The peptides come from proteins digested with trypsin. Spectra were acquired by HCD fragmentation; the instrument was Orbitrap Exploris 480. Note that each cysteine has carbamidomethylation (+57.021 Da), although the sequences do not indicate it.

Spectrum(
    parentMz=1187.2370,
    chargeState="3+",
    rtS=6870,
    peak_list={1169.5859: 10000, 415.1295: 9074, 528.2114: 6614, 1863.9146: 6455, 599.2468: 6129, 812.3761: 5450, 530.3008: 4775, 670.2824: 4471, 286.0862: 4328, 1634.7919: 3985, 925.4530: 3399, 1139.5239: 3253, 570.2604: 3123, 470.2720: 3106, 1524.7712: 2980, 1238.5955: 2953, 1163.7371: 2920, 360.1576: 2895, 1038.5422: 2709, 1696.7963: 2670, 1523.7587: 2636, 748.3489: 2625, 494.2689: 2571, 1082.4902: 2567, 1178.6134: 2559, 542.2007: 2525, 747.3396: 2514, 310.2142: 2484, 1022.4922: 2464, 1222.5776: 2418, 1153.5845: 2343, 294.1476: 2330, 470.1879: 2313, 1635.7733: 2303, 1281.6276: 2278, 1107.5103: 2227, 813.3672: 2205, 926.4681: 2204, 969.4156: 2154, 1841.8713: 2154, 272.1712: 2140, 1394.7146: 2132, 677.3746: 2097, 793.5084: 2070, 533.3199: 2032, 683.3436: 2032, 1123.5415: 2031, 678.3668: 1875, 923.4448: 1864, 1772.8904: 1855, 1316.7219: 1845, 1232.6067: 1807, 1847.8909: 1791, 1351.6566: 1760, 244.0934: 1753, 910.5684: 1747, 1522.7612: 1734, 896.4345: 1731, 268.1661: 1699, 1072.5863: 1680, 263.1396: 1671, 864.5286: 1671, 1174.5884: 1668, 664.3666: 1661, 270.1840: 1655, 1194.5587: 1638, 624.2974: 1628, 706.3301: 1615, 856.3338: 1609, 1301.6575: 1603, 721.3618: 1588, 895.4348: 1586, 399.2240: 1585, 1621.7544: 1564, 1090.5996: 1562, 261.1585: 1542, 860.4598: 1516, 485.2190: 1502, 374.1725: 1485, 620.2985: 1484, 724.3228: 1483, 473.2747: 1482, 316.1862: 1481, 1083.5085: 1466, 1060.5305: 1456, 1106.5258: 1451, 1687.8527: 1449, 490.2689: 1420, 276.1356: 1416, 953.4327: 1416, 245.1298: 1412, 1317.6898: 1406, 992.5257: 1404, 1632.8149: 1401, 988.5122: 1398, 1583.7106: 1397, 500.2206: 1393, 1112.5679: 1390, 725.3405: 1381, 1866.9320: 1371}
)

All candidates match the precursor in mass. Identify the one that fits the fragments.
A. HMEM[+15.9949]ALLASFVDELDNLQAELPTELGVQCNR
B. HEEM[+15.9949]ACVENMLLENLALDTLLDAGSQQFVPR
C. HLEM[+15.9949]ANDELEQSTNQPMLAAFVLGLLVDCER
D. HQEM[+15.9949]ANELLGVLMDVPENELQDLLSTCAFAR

Answer: D
Totals of matched b and y ions: 0 for A, 1 for B, 0 for C and 20 for D.

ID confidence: almost certain, 99%
Peaks accounted for:
* 270.1840 = int(LGV)
* 360.1576 = int(LMD)
* 470.1879 = int(PENE)
* 542.2007 = b(4)
* 570.2604 = b(10)++
* 624.2974 = y(5)
* 725.3405 = y(6)
* 812.3761 = y(7)
* 856.3338 = b(7)
* 923.4448 = y(16)-H2O++
* 925.4530 = y(8)
* 953.4327 = b(17)-NH3++
* 969.4156 = b(8)
* 1038.5422 = y(9)
* 1082.4902 = b(9)
* 1083.5085 = b(19)++
* 1139.5239 = b(10)
* 1153.5845 = y(10)
* 1174.5884 = b(11)-CH4SO
* 1238.5955 = b(11)
* 1281.6276 = y(11)
* 1351.6566 = b(12)
* 1394.7146 = y(12)
* 1523.7587 = y(13)
* 1524.7712 = y(13) 13C
* 1632.8149 = b(15)-CH4SO
* 1696.7963 = b(15)
* 1863.9146 = y(16)